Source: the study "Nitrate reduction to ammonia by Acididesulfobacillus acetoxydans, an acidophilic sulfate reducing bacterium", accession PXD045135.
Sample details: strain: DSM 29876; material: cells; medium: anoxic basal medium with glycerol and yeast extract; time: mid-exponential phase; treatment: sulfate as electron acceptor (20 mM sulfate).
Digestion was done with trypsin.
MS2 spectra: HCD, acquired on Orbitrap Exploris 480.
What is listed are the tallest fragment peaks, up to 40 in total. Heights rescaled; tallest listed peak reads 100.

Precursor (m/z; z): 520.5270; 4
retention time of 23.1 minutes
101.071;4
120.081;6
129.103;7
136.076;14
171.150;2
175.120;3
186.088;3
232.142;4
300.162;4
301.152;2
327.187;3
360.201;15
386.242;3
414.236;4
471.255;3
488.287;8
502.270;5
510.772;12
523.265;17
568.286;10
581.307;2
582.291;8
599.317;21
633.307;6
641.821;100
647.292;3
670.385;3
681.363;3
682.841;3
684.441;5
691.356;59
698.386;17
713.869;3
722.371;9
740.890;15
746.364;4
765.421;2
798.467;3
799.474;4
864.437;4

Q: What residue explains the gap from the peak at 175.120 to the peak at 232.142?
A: Peak-to-peak difference 57.022; matches glycine (G), residue mass 57.021.

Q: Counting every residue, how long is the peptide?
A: The peptide has 19 residues.

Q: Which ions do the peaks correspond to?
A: 175.120: y1; 232.142: y2; 360.201: y3; 523.265: y4; 864.437: y8; 510.772: y9(2+); 568.286: y10(2+); 641.821: y11(2+); 691.356: y12(2+); 740.890: y13(2+); 301.152: b3; 414.236: b4; 471.255: b5; 599.317: b6; 300.162: b6(2+); 698.386: b7; 722.371: b14(2+); 633.307: y11-17(2+); 682.841: y12-17(2+); 581.307: b6-18; 582.291: b6-17; 681.363: b7-17; 386.242: a4; 186.088: internal-GQ; 101.071: Q immonium; 120.081: F immonium; 136.076: Y immonium

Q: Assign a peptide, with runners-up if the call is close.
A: DKGIGQVVFDRGGNIYQGR
Assignment confidence: high, 99%

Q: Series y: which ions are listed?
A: y1, y2, y3, y4, y8, y9, y10, y11, y12 and y13.